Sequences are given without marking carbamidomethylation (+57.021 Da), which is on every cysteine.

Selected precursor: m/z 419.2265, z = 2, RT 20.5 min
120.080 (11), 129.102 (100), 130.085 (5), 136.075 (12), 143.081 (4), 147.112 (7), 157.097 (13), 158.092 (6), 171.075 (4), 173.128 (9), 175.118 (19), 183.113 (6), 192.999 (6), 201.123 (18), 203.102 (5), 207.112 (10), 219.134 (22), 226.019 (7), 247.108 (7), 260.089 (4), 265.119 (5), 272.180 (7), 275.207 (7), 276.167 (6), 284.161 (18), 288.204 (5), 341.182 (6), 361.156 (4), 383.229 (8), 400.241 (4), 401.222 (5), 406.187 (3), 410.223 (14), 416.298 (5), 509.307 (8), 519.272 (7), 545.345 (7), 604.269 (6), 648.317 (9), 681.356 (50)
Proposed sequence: GVGDSFKK
Estimated probability: 95%
Molecular formula: C37H60N10O12 | Monoisotopic mass: 836.4392 Da | Error: -0.9 ppm | Bond coverage: 4 of 7 | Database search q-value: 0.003 | Protein: Hypoxia up-regulated protein 1 (HYOU1, Q9Y4L1) | Position in protein: 523-530 | Taxon: Homo sapiens | Neutral mass: 836.438 Da
Ions assigned:
- 120.080: imm F
- 129.102: a2
- 130.085: y1-NH3
- 147.112: y1
- 157.097: b2
- 260.089: internal GDS
- 275.207: y2
- 341.182: y6++
- 410.223: p-H2O++
- 509.307: y4
- 681.356: y6

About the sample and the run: The sample is from Homo sapiens. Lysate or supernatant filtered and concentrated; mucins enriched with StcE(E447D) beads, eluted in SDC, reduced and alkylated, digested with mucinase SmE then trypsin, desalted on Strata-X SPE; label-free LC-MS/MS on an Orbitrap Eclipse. Digested with trypsin. MS2 spectra: HCD, acquired on Orbitrap Eclipse.